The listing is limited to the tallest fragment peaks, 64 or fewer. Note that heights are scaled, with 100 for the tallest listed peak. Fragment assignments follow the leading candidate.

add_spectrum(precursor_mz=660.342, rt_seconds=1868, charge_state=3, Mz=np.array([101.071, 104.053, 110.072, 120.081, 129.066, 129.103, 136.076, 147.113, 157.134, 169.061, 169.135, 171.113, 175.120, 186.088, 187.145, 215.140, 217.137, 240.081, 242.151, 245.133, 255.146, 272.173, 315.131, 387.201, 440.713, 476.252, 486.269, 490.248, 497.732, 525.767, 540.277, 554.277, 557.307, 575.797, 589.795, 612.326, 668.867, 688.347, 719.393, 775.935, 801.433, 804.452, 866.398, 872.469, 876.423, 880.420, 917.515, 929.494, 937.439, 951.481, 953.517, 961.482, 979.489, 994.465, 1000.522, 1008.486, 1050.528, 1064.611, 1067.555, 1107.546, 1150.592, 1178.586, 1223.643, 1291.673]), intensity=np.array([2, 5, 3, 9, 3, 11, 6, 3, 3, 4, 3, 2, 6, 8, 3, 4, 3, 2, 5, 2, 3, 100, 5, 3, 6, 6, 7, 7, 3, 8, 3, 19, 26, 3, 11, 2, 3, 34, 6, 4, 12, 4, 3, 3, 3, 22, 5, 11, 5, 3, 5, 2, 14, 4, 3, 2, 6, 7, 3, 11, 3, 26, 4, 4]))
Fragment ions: y1 +R (175.120), y2 +P (272.173), y3 +D (387.201), y4 +V (486.269), y5 +A (557.307), y6 +M (688.347), y7 +L (801.433), y8 +A (872.469), y9 +G (929.494), y10 +A (1000.522), b2 +IQ (242.151), b8 (880.420), b8 2+ (440.713), b9 +V (979.489), b9 2+ (490.248), b10 +A (1050.528), b10 2+ (525.767), b11 +G (1107.546), b11 2+ (554.277), b12 +A (1178.586), b12 2+ (589.795), b13 +L (1291.673), y2-NH3 (255.146), y5-NH3 (540.277), b9-H2O (961.482), a12 (1150.592), internal AG (129.066), internal VA (171.113), internal LM-CO (217.137), internal LM (245.133), immonium Q (101.071), immonium M (104.053), immonium H (110.072)
Proposed peptide: IQLHTDGDVAGALMAVDPR (prob. 0.99)
Modifications: none
Theoretical neutral mass: 1977.9942 Da
Source protein: Fructose-1,6-bisphosphatase (glpX, Q72BU5)
Location: 185-203
Precursor neutral mass: 1978.004 Da
Order not fixed by the main ion series: I1-Q2, L3-D8

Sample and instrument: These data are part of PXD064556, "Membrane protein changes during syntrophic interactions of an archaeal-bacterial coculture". The study covers Nitratidesulfovibrio vulgaris str. Hildenborough and Methanococcus maripaludis S2. The sample: material: whole cells; medium: CCMA medium, anaerobic, 37 °C; time: stationary phase. For digestion, trypsin was used. Acquired on Orbitrap Exploris 480 with HCD.